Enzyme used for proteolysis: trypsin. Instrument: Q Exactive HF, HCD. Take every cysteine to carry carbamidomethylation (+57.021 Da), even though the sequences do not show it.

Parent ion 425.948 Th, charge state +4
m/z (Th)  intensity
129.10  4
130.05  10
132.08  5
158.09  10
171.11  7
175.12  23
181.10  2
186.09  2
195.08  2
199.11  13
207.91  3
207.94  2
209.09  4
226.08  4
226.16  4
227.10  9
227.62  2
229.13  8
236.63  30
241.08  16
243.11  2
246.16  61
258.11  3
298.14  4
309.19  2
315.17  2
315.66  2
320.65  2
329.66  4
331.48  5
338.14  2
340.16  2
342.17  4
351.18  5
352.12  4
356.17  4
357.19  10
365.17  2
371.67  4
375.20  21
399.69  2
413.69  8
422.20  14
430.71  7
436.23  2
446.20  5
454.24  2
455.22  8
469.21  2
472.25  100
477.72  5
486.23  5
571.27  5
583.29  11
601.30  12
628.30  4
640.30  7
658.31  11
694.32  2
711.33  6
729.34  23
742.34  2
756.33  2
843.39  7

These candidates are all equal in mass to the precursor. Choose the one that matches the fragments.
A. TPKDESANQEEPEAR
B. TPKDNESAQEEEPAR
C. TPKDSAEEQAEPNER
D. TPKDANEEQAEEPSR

The answer is TPKDESANQEEPEAR, option A. How many b and y ions does each candidate match? 15 for A, 9 for B, 6 for C and 2 for D.

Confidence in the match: almost certain, 99%
Peaks accounted for:
472.25 y4
246.16 y2
236.63 y4^2
729.34 b7
175.12 y1
375.20 y3
422.20 b8^2
199.11 b2
601.30 y5
583.29 y5-H2O
658.31 b6
357.19 y3-H2O
158.09 y1-NH3
227.10 internal EP
229.13 y2-NH3
413.69 b8-NH3^2
455.22 y4-NH3
843.39 b8
171.11 a2
640.30 b6-H2O
711.33 b7-H2O
571.27 b5
477.72 b9-NH3^2
486.23 b9^2
226.16 internal PK
298.14 internal PEA
356.17 b7-H2O^2
329.66 b6^2
209.09 internal EP-H2O
258.11 internal QE
227.62 y4-H2O^2
454.24 y4-H2O
243.11 internal NQ
320.65 b6-H2O^2
186.09 internal AN
181.10 b2-H2O
365.17 b7^2
309.19 b3-H2O